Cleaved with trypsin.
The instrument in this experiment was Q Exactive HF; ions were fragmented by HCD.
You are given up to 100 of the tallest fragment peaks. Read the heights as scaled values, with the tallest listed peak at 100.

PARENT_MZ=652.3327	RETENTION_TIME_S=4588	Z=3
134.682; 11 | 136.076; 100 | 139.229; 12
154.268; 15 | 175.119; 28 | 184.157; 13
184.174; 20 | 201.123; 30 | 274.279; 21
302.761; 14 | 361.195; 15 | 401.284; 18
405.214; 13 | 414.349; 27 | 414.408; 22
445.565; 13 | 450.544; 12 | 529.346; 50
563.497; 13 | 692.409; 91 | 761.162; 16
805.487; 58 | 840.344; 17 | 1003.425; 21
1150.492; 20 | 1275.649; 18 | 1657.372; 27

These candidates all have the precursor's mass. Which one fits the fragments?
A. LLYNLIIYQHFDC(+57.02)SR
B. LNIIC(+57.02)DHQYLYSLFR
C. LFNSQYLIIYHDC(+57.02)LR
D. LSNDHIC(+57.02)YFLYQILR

D, namely LSNDHIC(+57.02)YFLYQILR. The number of matched b and y ions is 1 for A, 1 for B, 1 for C and 9 for D.

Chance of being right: 0.99
Fragment matches:
175.119  y1
401.284  y3
529.346  y4
692.409  y5
805.487  y6
1275.649  y9
201.123  b2
1003.425  b8
1150.492  b9
405.214  int. LYQ
136.076  imm Y